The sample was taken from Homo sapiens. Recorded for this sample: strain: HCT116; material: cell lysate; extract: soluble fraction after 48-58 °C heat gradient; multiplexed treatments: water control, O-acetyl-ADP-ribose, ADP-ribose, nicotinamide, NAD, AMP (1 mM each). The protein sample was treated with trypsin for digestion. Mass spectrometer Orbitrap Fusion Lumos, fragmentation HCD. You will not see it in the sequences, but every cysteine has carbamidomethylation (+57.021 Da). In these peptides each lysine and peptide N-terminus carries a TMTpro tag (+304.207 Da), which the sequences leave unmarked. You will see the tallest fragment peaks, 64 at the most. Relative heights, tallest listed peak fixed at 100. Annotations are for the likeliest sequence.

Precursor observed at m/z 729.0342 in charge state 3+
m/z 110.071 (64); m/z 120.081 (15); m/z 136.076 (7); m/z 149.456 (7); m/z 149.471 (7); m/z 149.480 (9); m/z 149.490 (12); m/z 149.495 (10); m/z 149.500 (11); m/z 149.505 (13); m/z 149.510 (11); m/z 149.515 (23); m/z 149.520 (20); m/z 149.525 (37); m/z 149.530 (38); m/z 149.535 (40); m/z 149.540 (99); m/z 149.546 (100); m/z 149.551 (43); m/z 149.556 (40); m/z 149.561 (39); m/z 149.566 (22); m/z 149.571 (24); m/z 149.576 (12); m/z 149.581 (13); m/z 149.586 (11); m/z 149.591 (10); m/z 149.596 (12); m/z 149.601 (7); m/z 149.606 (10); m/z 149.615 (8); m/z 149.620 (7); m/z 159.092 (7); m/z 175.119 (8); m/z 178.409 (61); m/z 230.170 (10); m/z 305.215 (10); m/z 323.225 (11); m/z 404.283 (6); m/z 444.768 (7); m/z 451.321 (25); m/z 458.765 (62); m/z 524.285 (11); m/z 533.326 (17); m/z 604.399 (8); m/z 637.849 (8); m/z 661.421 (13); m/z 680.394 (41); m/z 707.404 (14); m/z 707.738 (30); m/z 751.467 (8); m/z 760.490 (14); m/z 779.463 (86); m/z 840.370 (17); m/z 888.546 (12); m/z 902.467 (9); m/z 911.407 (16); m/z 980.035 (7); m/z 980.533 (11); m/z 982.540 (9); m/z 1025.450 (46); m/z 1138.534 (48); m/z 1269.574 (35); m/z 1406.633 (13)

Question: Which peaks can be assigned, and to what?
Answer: immonium H (110.07); immonium F (120.08); y1 (175.12); intact tag (305.22); b1 (404.28); b5^2 (458.77); b6^2 (524.29); b2 (533.33); b8^2 (637.85); b3 (680.39); a4 (751.47); b4 (779.46); y7 (840.37); y8 (911.41); y9 (1025.45); y10 (1138.53); y11 (1269.57); y12 (1406.63)

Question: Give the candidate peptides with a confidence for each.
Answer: VEFVHMLNATMCATTR
Confidence in the match: very high

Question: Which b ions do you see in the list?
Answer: b1, b2, b3, b4, b5, b6 and b8.

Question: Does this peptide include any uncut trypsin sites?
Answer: No, none.